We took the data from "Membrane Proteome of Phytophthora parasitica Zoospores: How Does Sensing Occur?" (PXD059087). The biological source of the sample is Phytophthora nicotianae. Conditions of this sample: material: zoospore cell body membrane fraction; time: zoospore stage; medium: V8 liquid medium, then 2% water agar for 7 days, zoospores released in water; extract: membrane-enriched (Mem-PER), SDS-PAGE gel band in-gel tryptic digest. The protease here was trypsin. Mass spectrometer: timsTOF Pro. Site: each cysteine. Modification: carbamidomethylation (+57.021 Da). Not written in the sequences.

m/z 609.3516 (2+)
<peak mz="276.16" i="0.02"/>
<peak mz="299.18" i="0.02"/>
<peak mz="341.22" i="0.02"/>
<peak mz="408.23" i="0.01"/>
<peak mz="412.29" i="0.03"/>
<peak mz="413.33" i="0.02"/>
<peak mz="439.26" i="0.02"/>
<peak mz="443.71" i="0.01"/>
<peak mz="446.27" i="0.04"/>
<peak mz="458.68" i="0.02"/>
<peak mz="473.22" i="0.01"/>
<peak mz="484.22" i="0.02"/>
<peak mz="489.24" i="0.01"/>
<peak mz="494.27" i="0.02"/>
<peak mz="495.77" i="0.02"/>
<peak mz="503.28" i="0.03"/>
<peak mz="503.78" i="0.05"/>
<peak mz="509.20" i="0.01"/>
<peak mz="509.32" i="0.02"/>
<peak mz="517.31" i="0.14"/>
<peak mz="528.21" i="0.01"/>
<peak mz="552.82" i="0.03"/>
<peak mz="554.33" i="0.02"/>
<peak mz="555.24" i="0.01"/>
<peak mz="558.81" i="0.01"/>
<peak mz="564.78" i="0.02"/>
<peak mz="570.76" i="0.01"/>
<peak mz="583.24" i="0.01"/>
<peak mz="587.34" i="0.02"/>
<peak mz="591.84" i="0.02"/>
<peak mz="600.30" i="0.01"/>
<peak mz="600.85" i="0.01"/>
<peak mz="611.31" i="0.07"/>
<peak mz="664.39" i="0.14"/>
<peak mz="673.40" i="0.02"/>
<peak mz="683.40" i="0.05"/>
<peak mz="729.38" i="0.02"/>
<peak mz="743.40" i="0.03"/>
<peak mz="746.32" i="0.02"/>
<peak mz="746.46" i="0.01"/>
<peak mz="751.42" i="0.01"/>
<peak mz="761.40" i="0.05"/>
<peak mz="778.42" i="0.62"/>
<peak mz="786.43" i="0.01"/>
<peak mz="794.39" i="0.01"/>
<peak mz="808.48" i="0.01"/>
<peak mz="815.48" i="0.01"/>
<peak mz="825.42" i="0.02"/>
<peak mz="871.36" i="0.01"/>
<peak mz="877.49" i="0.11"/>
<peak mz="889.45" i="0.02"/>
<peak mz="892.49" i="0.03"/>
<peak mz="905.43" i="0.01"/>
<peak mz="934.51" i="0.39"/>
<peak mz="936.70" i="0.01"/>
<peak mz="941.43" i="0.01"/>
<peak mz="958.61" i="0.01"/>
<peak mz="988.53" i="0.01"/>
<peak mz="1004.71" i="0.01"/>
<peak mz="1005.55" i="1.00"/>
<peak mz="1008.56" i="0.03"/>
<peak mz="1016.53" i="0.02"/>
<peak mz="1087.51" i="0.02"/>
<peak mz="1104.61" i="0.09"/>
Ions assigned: 276.16 = y(2) | 446.27 = y(4) | 517.31 = y(5) | 664.39 = y(6) | 778.42 = y(7) | 877.49 = y(8) | 439.26 = y(8)^2+ | 934.51 = y(9) | 1005.55 = y(10) | 503.28 = y(10)^2+ | 1104.61 = y(11) | 552.82 = y(11)^2+ | 341.22 = b(4) | 554.33 = b(6) | 761.40 = y(7)-NH3 | 988.53 = y(10)-NH3 | 494.27 = y(10)-H2O^2+ | 683.40 = b(7)-H2O | 600.85 = p-NH3^2+
Rank 1: LVAGVNFAGLTR
Confidence in the match: 99%
Molecular formula: C55H92N16O15 | Calculated monoisotopic mass: 1216.6928 Da | Error: -3.4 ppm | Share of listed intensity explained: 77% | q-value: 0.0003 | Neutral mass: 1216.689 Da | Residues whose order the peaks leave open: G9-L10, T11-R12